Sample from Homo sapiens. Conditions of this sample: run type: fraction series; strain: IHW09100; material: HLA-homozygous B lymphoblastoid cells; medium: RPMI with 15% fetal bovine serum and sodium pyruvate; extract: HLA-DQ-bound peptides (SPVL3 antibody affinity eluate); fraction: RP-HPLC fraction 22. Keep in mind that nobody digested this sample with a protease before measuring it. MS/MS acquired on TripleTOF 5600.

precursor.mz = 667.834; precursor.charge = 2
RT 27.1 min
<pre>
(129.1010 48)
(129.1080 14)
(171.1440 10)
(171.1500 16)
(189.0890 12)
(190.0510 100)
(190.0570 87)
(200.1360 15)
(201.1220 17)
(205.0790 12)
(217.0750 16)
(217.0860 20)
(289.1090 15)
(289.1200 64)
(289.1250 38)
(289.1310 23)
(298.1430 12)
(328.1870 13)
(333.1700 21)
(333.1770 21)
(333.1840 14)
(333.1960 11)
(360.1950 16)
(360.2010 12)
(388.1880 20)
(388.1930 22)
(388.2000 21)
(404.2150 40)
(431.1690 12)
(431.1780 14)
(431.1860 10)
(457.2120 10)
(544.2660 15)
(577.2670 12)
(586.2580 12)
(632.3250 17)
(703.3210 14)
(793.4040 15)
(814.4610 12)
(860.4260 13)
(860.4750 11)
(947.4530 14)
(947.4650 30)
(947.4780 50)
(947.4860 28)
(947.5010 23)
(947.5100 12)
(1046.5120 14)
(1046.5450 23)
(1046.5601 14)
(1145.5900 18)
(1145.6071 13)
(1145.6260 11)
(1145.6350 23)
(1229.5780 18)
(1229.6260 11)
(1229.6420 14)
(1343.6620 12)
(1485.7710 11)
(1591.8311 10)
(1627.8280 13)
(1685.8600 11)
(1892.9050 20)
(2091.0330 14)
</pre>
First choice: (+42.01)-M(+15.99)VVSEVDIAKAD 0.99
Formula: C56H95N13O22S
Monoisotopic mass: 1333.6435 Da
Share of listed intensity explained: 33%
Bond coverage: 8 of 11
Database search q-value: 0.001
Source protein: Interferon-induced GTP-binding protein Mx1 (MX1, P20591)
Protein positions: 1-12
Protein's organism: Homo sapiens
Neutral mass: 1333.653 Da
Labelled peaks: y2 +AD 205.0790 | y3 +K 333.1770 | y4 +A 404.2150 | y6 +DI 632.3250 | y8 +EV 860.4260 | y9 +S 947.4650 | y10 +V 1046.5450 | y11 +V 1145.6071 | b1 +(+42.01)-M(+15.99) 190.0510 | b2 +V 289.1200 | b3 +V 388.1880 | b6 +SEV 703.3210 | b4-H2O 457.2120 | b5-H2O 586.2580 | a3 360.1950 | int VDI 328.1870 | int SEVD 431.1780